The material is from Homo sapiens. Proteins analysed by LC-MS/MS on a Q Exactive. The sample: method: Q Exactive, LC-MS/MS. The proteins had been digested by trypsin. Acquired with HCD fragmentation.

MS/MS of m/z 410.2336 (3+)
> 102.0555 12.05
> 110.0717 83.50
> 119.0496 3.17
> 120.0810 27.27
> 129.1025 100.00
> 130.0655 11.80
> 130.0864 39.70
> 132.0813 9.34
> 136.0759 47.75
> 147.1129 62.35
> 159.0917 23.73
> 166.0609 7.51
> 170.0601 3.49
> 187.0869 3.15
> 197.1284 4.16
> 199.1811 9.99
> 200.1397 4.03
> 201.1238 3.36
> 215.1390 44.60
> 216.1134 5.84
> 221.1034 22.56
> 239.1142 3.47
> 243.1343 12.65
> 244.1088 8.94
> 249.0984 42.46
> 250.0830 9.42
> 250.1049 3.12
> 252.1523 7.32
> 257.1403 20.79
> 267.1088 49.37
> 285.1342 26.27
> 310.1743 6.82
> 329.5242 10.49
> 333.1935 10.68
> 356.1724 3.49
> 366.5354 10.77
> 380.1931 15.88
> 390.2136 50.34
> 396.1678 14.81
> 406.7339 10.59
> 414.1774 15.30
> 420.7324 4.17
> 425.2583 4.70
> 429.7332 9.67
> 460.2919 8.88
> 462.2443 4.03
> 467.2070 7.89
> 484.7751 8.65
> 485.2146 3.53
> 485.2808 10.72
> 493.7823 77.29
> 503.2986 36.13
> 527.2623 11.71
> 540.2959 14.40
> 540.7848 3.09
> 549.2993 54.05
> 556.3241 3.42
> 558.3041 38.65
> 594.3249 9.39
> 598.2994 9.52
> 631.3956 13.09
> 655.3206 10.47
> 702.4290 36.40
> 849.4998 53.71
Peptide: IEHFAKIGWK
Certainty: confident, 99%
Modified residues: none
Explained intensity: 80%
Source protein: Sterol carrier protein 2 (SCP2, P22307)
Stretches of unproven order: none
Matched peaks: 102.0555 -> E immonium | 110.0717 -> H immonium | 120.0810 -> F immonium | 129.1025 -> y1-H2O | 130.0864 -> y1-NH3 | 147.1129 -> y1 | 159.0917 -> W immonium | 200.1397 -> internal AK | 215.1390 -> a2 | 216.1134 -> internal GW-CO | 239.1142 -> internal EH-CO | 243.1343 -> b2 | 244.1088 -> internal GW | 249.0984 -> internal EH-H2O | 252.1523 -> y4^2 | 257.1403 -> internal HF-CO | 267.1088 -> internal EH | 285.1342 -> internal HF | 329.5242 -> y8^3 | 333.1935 -> y2 | 356.1724 -> internal HFA | 380.1931 -> b3 | 390.2136 -> y3 | 396.1678 -> internal EHF-H2O | 414.1774 -> internal EHF | 460.2919 -> internal FAKI | 485.2146 -> internal EHFA | 493.7823 -> y8^2 | 503.2986 -> y4 | 527.2623 -> b4 | 549.2993 -> y9-H2O^2 | 558.3041 -> y9^2 | 598.2994 -> b5 | 631.3956 -> y5 | 702.4290 -> y6 | 849.4998 -> y7